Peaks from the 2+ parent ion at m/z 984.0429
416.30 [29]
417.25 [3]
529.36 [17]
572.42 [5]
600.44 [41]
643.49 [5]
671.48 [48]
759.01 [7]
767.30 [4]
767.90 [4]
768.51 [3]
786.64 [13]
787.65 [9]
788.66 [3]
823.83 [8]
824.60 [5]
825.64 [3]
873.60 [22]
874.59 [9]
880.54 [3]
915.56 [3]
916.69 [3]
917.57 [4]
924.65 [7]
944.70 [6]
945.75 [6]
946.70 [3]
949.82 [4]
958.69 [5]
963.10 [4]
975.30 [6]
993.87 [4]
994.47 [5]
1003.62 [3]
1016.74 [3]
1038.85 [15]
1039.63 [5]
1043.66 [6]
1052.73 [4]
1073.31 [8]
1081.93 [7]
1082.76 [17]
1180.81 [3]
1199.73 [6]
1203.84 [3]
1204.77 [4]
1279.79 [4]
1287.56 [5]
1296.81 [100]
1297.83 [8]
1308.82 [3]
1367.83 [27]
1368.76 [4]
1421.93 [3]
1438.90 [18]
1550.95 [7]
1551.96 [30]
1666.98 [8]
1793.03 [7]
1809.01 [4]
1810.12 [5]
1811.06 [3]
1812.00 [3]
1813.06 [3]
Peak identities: 915.56 (y7) | 1043.66 (y8) | 1199.73 (y10) | 1296.81 (y11) | 1367.83 (y12) | 1438.90 (y13) | 1551.96 (y14) | 1666.98 (y15) | 416.30 (b2) | 529.36 (b3) | 600.44 (b4) | 671.48 (b5) | 768.51 (b6) | 924.65 (b8) | 1052.73 (b9) | 1180.81 (b10) | 1308.82 (b11) | 1421.93 (b12) | 1550.95 (b13) | 1793.03 (b15) | 1279.79 (y11-NH3) | 572.42 (a4) | 643.49 (a5) | 975.30 (precursor-H2O^2+) | 1297.83 (y11 isotope) | 1368.76 (y12 isotope)
Peptide candidates:
#1 [TMT6plex]-ADLAAPGVQQQLELER, 0.99
Modifications: a TMT 6/10/11-plex tag on the N-terminus; Calculated mass: 1966.0686 Da; Mass error: +1.3 ppm; Matched intensity: 64%; Specificity: one end was not made by the enzyme

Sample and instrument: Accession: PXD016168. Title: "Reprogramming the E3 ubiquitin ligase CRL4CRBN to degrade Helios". Source organism: Homo sapiens. The sample: run type: fraction series; strain: Jurkat; material: cells; health: T-cell acute lymphoblastic leukemia cell line; time: 4 hours; tmt channels: vehicle (DMSO) x3, ALV1 1 µM, ALV2 1 µM; fraction: 17. Cleavage enzyme: trypsin. Instrument used: Orbitrap Fusion Lumos. Fragmentation used: CID. The fragment scans are low resolution (about ±0.5 m/z).